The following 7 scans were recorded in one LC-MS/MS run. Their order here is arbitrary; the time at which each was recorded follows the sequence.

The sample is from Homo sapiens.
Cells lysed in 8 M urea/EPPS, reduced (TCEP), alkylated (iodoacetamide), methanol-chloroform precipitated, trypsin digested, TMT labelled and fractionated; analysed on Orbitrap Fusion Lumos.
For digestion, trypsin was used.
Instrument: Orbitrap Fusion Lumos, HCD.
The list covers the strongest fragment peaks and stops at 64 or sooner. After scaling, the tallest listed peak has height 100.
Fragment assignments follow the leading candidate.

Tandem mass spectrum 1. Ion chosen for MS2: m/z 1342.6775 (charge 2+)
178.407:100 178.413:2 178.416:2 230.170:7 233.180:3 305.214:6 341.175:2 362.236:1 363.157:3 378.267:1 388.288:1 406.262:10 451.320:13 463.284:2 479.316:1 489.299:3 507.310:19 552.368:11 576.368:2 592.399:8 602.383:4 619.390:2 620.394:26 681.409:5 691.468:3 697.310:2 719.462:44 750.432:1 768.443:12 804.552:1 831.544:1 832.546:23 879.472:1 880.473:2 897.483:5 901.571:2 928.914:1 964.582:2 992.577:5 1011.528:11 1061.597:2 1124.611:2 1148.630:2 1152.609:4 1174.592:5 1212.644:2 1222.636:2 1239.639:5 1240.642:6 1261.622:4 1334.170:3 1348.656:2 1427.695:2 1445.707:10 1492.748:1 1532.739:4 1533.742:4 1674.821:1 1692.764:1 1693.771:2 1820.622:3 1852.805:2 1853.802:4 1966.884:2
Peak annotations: 451.320 is y1+ +K[TMTpro] | 552.368 is y2+ +T | 681.409 is y3+ +E | 768.443 is y4+ +S | 897.483 is y5+ +E | 1011.528 is y6+ +N | 1174.592 is y7+ +Y | 1261.622 is y8+ +S | 1348.656 is y9+ +S | 1445.707 is y10+ +P | 1532.739 is y11+ +S | 1692.764 is y12+ +C[Carbamidomethyl] | 1852.805 is y13+ +C[Carbamidomethyl] | 406.262 is b1+ +[TMTpro]-T | 507.310 is b2+ +T | 620.394 is b3+ +I | 719.462 is b4+ +V | 832.546 is b5+ +I | 992.577 is b6+ +C[Carbamidomethyl] | 1152.609 is b7+ +C[Carbamidomethyl] | 1239.639 is b8+ +S | 750.432 is y4-H2O+ | 879.472 is y5-H2O+ | 1427.695 is y10-H2O+ | 489.299 is b2-H2O+ | 602.383 is b3-H2O+ | 1492.748 is b11-H2O+ | 378.267 is a1+ | 479.316 is a2+ | 592.399 is a3+ | 691.468 is a4+ | 804.552 is a5+ | 964.582 is a6+ | 1124.611 is a7+ | 1334.170 is p-NH3++ | 305.214 is intact tag | 1240.642 is b8+ iso1 | 1533.742 is y11+ iso1 | 1693.771 is y12+ iso1 | 1853.802 is y13+ iso1
ID: [TMTpro]-TTIVIC[Carbamidomethyl]C[Carbamidomethyl]SPSSYNESETK[TMTpro]
Estimated confidence: 0.99
RT (min): 31.8

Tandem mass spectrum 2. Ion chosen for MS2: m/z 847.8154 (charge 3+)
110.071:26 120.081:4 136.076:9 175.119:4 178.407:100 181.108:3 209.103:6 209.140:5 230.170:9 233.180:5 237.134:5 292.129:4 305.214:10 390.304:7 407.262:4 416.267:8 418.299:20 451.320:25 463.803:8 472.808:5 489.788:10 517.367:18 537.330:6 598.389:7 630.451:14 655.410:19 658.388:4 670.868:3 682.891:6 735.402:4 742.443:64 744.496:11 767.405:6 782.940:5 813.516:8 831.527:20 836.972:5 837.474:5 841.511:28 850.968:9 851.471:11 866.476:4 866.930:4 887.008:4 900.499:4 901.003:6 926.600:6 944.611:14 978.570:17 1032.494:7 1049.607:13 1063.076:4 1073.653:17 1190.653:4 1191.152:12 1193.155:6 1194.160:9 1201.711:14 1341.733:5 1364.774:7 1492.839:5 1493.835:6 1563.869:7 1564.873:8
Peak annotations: 451.320 is y1+ +K[TMTpro] | 598.389 is y2+ +F | 655.410 is y3+ +G | 742.443 is y4+ +S | 841.511 is y5+ +V | 978.570 is y6+ +H | 489.788 is y6++ | 1049.607 is y7+ +A | 670.868 is y9++ +YQ | 418.299 is b1+ +[TMTpro]-I | 517.367 is b2+ +V | 630.451 is b3+ +L | 744.496 is b4+ +N | 831.527 is b5+ +S | 944.611 is b6+ +I | 1073.653 is b7+ +E | 1201.711 is b8+ +Q | 1364.774 is b9+ +Y | 1492.839 is b10+ +Q | 1563.869 is b11+ +A | 850.968 is b12++ +H | 900.499 is b13++ +V | 813.516 is b5-H2O+ | 926.600 is b6-H2O+ | 390.304 is a1+ | 181.108 is internal AH-CO | 209.103 is internal AH | 209.140 is internal HV-CO | 237.134 is internal HV | 292.129 is internal QY | 110.071 is immonium H | 120.081 is immonium F | 136.076 is immonium Y | 305.214 is intact tag | 851.471 is b12++ iso1 | 901.003 is b13++ iso1 | 1493.835 is b10+ iso1 | 1564.873 is b11+ iso1
ID: [TMTpro]-IVLNSIEQYQAHVSGFK[TMTpro]
Estimated confidence: 0.99
RT (min): 69.4

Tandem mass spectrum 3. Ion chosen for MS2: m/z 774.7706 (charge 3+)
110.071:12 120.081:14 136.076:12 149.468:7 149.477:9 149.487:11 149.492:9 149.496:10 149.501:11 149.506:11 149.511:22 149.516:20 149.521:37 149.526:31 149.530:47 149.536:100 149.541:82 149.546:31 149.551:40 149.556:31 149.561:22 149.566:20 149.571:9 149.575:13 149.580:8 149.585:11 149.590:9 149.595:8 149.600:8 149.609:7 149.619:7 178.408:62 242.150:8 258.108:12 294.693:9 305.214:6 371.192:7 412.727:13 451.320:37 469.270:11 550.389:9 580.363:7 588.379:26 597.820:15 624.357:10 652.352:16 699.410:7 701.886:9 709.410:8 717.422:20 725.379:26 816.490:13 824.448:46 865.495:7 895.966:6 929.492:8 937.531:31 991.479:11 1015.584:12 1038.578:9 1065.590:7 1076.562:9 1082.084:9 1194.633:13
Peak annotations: 451.320 is y1+ +K[TMTpro] | 588.379 is y2+ +H | 294.693 is y2++ | 717.422 is y3+ +E | 816.490 is y4+ +V | 1015.584 is y6+ +AQ | 725.379 is b3+ +[TMTpro]-YQE | 824.448 is b4+ +V | 937.531 is b5+ +I | 1065.590 is b6+ +Q | 1194.633 is b7+ +E | 699.410 is y3-H2O+ | 371.192 is internal IQE | 110.071 is immonium H | 136.076 is immonium Y | 305.214 is intact tag
ID: [TMTpro]-YQEVIQELAQVEHK[TMTpro]
Estimated confidence: 0.99
RT (min): 71.6

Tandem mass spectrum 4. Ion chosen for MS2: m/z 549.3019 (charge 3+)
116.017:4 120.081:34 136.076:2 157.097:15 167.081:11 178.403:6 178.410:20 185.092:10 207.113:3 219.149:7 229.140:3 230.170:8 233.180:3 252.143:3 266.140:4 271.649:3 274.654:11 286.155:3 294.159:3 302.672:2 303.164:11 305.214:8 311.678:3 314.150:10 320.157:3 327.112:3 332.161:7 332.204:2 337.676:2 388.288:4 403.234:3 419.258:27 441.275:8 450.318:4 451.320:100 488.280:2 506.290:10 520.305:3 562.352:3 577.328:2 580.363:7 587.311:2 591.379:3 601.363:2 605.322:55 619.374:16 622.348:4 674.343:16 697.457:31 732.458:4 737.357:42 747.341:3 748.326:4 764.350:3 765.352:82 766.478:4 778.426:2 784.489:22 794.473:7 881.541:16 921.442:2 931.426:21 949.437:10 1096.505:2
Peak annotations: 451.320 is y1+ +K[TMTpro] | 697.457 is y3+ +FV | 784.489 is y4+ +S | 881.541 is y5+ +P | 441.275 is y5++ | 419.258 is b1+ +[TMTpro]-N | 605.322 is b3+ +EG | 765.352 is b4+ +C[Carbamidomethyl] | 949.437 is b6+ +PS | 1096.505 is b7+ +F | 766.478 is y4-H2O+ | 587.311 is b3-H2O+ | 747.341 is b4-H2O+ | 748.326 is b4-NH3+ | 931.426 is b6-H2O+ | 520.305 is a2+ | 577.328 is a3+ | 737.357 is a4+ | 921.442 is a6+ | 157.097 is internal PS-CO | 167.081 is internal PS-H2O | 185.092 is internal PS | 314.150 is internal PSF-H2O | 332.161 is internal PSF | 120.081 is immonium F | 305.214 is intact tag
ID: [TMTpro]-NEGC[Carbamidomethyl]PSFVK[TMTpro]
Estimated confidence: 0.99
RT (min): 18.3

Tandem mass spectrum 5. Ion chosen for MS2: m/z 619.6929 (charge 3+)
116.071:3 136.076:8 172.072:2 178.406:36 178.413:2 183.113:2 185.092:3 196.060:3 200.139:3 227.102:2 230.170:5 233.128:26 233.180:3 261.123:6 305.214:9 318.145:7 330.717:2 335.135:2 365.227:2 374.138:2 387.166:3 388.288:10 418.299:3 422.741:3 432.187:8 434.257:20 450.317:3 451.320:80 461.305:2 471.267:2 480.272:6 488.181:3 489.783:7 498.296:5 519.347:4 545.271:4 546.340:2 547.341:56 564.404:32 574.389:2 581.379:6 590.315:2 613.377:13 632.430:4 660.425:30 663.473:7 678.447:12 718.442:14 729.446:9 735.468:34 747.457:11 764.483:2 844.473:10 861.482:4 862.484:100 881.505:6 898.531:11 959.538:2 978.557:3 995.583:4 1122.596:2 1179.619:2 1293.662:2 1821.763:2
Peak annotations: 451.320 is y1+ +K[TMTpro] | 564.404 is y2+ +L | 678.447 is y3+ +N | 735.468 is y4+ +G | 898.531 is y5+ +Y | 995.583 is y6+ +P | 498.296 is y6++ | 434.257 is b1+ +[TMTpro]-E | 547.341 is b2+ +L | 660.425 is b3+ +I | 747.457 is b4+ +S | 862.484 is b5+ +D | 959.538 is b6+ +P | 1122.596 is b7+ +Y | 1179.619 is b8+ +G | 1293.662 is b9+ +N | 718.442 is y4-NH3+ | 881.505 is y5-NH3+ | 978.557 is y6-NH3+ | 489.783 is y6-NH3++ | 590.315 is y8-H2O++ | 729.446 is b4-H2O+ | 844.473 is b5-H2O+ | 519.347 is a2+ | 632.430 is a3+ | 172.072 is internal GN | 233.128 is internal PY-CO | 261.123 is internal PY | 318.145 is internal PYG | 335.135 is internal YGN | 432.187 is internal PYGN | 545.271 is internal PYGNL | 136.076 is immonium Y | 305.214 is intact tag
ID: [TMTpro]-ELISDPYGNLK[TMTpro]
Estimated confidence: 0.99
RT (min): 45.8

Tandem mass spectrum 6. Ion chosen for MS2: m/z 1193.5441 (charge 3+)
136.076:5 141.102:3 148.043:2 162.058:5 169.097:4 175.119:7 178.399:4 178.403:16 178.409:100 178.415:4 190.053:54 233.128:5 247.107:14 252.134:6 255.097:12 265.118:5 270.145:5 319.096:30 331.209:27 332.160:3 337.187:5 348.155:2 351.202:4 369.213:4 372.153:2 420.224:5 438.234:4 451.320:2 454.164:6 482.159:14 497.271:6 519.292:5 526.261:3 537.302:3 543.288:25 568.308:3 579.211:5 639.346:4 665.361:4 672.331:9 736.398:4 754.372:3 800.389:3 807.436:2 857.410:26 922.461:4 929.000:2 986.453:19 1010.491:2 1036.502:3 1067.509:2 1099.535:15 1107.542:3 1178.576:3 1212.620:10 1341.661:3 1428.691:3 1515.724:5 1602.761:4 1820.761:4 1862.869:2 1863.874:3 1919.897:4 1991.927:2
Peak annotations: 175.119 is y1+ +R | 331.209 is y3+ +GV | 543.288 is y5+ +PD | 672.331 is y6+ +E | 800.389 is y7+ +Q | 857.410 is y8+ +G | 986.453 is y9+ +E | 1099.535 is y10+ +L | 1212.620 is y11+ +L | 1341.661 is y12+ +E | 1428.691 is y13+ +S | 1515.724 is y14+ +S | 1602.761 is y15+ +S | 1862.869 is y17+ +PY | 1919.897 is y18+ +G | 190.053 is b1+ +[Acetyl]-M[Oxidation] | 319.096 is b2+ +E | 482.159 is b3+ +Y | 579.211 is b4+ +P | 526.261 is y5-NH3+ | 255.097 is b2-CH4SO+ | 162.058 is a1+ | 454.164 is a3+ | 141.102 is internal PA-CO | 169.097 is internal PA | 252.134 is internal PAT-H2O | 270.145 is internal PAT | 332.160 is internal YPA | 337.187 is internal PAPA | 348.155 is internal PYS | 369.213 is internal PATV | 438.234 is internal PAPAT | 497.271 is internal PATVQ | 537.302 is internal PAPATV | 568.308 is internal PATVQA | 136.076 is immonium Y | 1863.874 is y17+ iso1
ID: [Acetyl]-M[Oxidation]EYPAPATVQAADGGAAGPYSSSELLEGQEPDGVR
Estimated confidence: 0.99
RT (min): 48.6

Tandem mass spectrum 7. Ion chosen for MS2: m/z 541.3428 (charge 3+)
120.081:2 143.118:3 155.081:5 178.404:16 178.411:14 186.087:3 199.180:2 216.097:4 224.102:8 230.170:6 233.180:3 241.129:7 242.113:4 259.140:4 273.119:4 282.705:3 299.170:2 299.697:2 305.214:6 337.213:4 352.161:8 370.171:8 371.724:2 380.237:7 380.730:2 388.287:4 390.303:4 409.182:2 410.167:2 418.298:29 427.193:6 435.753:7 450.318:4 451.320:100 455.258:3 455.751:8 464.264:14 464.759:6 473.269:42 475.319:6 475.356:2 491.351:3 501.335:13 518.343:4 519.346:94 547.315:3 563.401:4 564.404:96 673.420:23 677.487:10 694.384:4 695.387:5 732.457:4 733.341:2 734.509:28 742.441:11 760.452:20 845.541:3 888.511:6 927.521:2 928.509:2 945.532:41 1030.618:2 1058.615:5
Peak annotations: 451.320 is y1+ +K[TMTpro] | 564.404 is y2+ +L | 282.705 is y2++ | 677.487 is y3+ +L | 734.509 is y4+ +G | 418.298 is b1+ +[TMTpro]-L | 519.346 is b2+ +T | 673.420 is b4+ +PG | 760.452 is b5+ +S | 888.511 is b6+ +Q | 945.532 is b7+ +G | 1058.615 is b8+ +L | 845.541 is y5-NH3+ | 501.335 is b2-H2O+ | 742.441 is b5-H2O+ | 927.521 is b7-H2O+ | 928.509 is b7-NH3+ | 390.303 is a1+ | 491.351 is a2+ | 732.457 is a5+ | 1030.618 is a8+ | 155.081 is internal PG | 186.087 is internal QG | 216.097 is internal SQ | 224.102 is internal PGS-H2O | 242.113 is internal PGS | 273.119 is internal GSQ | 299.170 is internal QGL | 370.171 is internal PGSQ | 427.193 is internal PGSQG | 305.214 is intact tag
ID: [TMTpro]-LTPGSQGLLK[TMTpro]
Estimated confidence: 0.99
RT (min): 40.3